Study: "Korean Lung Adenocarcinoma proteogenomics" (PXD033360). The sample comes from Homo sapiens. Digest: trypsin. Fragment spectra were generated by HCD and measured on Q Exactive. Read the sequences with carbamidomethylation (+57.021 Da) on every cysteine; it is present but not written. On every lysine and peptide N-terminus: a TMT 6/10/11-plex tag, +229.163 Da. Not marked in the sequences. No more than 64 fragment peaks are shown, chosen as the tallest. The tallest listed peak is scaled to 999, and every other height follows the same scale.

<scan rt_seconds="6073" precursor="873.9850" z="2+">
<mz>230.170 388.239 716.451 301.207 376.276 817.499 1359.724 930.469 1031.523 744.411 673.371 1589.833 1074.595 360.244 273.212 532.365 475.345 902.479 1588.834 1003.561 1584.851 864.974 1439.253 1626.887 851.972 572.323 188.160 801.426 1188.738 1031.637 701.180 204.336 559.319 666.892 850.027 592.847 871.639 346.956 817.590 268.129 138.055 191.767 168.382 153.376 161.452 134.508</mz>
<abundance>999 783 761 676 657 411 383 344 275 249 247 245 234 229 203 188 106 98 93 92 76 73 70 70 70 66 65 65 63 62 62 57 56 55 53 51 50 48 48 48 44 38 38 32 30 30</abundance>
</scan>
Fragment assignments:
376.276 y1
475.345 y2
532.365 y3
716.451 y5
817.499 y6
1003.561 y8
1074.595 y9
1359.724 y12
301.207 b1
388.239 b2
572.323 b4
673.371 b5
744.411 b6
801.426 b7
930.469 b8
1031.523 b9
273.212 a1
360.244 a2
902.479 a8
864.974 prec-H2O 2+
230.170 intact tag
Possible peptides:
1. ASPSTAGETPSGVK (99%)
Elemental formula: C69[13C]8H129N17[15N]2O26
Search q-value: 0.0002
Species: Homo sapiens
Measured neutral mass: 1745.955 Da
Order not fixed by the main ion series: P3-S4, P10-S11